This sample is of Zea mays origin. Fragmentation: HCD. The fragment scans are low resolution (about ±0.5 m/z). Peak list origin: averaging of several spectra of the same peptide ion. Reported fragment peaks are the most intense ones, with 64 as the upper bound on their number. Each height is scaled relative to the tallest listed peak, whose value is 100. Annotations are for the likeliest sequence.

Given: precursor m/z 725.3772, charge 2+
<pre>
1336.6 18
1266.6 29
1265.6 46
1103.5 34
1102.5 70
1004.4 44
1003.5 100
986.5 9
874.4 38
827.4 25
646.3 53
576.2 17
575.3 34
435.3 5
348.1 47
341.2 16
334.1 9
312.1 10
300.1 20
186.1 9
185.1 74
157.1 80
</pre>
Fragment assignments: y5 575.3; y6 646.3; y8 874.4; y9 1003.5; y10 1102.5; y11 1265.6; y12 1336.6; b2 185.1; b3 348.1; b5 576.2; a2 157.1; b9-H2O or y9-NH3 986.5; y10 isotope 1103.5; y11 isotope 1266.6
Putative peptide: IAYVEDIAEGLEK (prob. 99%)
Modified residues: none
Calculated mass: 1448.7399 Da
Share of listed intensity explained: 82%
Cleavages seen: 7 of 12
Residues whose order the peaks leave open: D6-I7, E9-K13